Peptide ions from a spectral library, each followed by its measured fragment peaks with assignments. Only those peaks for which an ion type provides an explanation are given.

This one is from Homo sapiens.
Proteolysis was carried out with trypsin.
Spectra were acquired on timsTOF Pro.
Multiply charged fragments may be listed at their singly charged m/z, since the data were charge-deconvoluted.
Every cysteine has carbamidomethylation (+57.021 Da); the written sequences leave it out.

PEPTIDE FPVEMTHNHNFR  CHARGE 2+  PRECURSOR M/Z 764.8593
436.23, 629 = y3
573.29, 249 = y4
584.26, 227 = y9-H2O^2
691.33, 642 = y11^2
824.38, 382 = y6
925.45, 473 = y7
1056.48, 999 = y8
1185.54, 534 = y9
1284.59, 377 = y10
Est. probability: 99%

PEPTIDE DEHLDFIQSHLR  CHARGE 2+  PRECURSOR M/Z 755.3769
354.14, 32 = a3
382.13, 379 = b3
425.26, 30 = y3
495.22, 107 = b4
512.29, 76 = y4
610.25, 300 = b5
640.35, 190 = y5
697.86, 39 = y11^2
746.87, 55 = p-NH3^2
753.44, 172 = y6
757.32, 108 = b6
870.41, 31 = b7
882.49, 47 = y7-H2O
900.52, 126 = y7
1015.54, 495 = y8
1085.50, 34 = b9
1111.59, 32 = y9-NH3
1128.62, 143 = y9
1265.69, 229 = y10
1509.75, 999 = p
Est. probability: 99%

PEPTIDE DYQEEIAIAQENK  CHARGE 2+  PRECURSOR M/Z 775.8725
369.15, 132 = int QEE-H2O
387.15, 116 = int QEE
407.16, 166 = b3
589.29, 479 = y5
627.82, 116 = y11-H2O^2
648.22, 124 = b5-NH3
665.25, 259 = b5
702.38, 164 = y6
773.42, 999 = y7
778.34, 145 = b6
849.37, 207 = b7
886.49, 113 = y8
1015.56, 111 = y9
Est. probability: 99%

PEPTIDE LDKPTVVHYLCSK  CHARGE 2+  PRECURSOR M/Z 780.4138
437.24, 56 = b4-NH3
507.26, 111 = y4
670.33, 203 = y5
771.91, 187 = p-NH3^2
807.38, 127 = y6
890.51, 81 = b8
906.46, 165 = y7
1053.57, 89 = b9
1106.57, 140 = y9
1203.62, 492 = y10
1331.71, 438 = y11
1559.84, 999 = p
Est. probability: 99%